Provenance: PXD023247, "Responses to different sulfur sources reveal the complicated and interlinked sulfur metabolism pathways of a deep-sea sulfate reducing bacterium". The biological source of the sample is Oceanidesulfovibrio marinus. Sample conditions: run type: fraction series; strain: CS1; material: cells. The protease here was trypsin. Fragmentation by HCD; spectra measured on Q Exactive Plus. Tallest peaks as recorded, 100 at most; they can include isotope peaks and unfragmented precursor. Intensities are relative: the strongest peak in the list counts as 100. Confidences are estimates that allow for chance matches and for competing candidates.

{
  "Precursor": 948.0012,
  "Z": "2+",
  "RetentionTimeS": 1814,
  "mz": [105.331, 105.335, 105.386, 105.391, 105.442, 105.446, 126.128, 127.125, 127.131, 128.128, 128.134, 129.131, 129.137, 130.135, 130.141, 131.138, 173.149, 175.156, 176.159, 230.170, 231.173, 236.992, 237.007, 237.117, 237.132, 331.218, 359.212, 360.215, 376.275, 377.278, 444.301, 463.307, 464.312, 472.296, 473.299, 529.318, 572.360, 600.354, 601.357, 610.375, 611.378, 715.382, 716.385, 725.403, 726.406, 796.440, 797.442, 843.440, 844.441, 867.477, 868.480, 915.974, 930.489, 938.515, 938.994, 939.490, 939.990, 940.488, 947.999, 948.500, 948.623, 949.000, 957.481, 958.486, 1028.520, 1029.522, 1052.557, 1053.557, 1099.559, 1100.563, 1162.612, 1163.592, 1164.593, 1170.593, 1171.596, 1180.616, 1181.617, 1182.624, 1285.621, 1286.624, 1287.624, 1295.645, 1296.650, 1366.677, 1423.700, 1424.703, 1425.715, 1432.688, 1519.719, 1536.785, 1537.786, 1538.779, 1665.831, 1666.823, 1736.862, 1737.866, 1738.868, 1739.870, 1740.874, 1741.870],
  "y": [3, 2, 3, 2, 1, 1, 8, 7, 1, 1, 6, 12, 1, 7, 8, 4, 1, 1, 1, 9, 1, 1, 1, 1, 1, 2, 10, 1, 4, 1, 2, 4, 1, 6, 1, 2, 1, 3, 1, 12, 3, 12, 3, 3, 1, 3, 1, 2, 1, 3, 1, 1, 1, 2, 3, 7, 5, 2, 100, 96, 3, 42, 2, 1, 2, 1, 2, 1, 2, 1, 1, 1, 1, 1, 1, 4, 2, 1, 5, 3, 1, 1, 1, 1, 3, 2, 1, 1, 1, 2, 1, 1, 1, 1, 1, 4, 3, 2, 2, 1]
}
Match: [TMT6plex]-EIGADQNAAADFSK[TMT6plex]
Match confidence: near certain
Formula: C76[13C]8H133N19[15N]2O28
Calculated monoisotopic mass: 1893.9838 Da
Explained intensity: 93%
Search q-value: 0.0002
Ion assignments: 947.999 is parent^2, 948.500 is parent^2+i, 949.000 is parent^2+2i, 129.131 is reporter, 610.375 is y_3, 715.382 is b_5, 359.212 is b_1, 230.170 is cleaved tag, 130.141 is reporter, 126.128 is reporter, 939.490 is parent-NH3^2, 130.135 is reporter, 127.125 is reporter, 472.296 is b_2, 128.134 is reporter, 1285.621 is b_11, 939.990 is parent-NH3^2+i, 1180.616 is y_9, 376.275 is y_1, 131.138 is reporter, 463.307 is y_2, 938.994 is parent-H2O^2, 611.378 is y_3+i, 716.385 is b_5+i, 725.403 is y_4, 1286.624 is b_11+i, 796.440 is y_5, 1423.700 is y_12, 867.477 is y_6, 600.354 is b_4, 1181.617 is y_9+i, 529.318 is b_3, 1028.520 is b_8, 1424.703 is y_12+i, 1099.559 is b_9, 843.440 is b_6, 940.488 is parent-NH3^2+2i, 938.515 is y_7, 444.301 is a_2, 1052.557 is y_8, 957.481 is b_7, 331.218 is a_1, 1536.785 is y_13, 1170.593 is b_10, 1537.786 is y_13+i, 1163.592 is y_9-NH3, 1295.645 is y_10, 868.480 is y_6+i, 473.299 is b_2+i, 797.442 is y_5+i, 1029.522 is b_8+i, 360.215 is b_1+i, 726.406 is y_4+i, 1287.624 is b_11+2i, 1053.557 is y_8+i, 1296.650 is y_10+i, 1100.563 is b_9+i, 1164.593 is y_9-NH3+i, 1432.688 is b_12, 958.486 is b_7+i, 844.441 is b_6+i, 1366.677 is y_11, 464.312 is y_2+i, 129.137 is reporter, 1538.779 is y_13+2i, 1171.596 is b_10+i, 377.278 is y_1+i, 1425.715 is y_12+2i, 572.360 is a_4, 128.128 is reporter, 127.131 is reporter, 601.357 is b_4+i, 1519.719 is b_13, 231.173 is cleaved tag+i, 1162.612 is y_9-H2O, 1182.624 is y_9+2i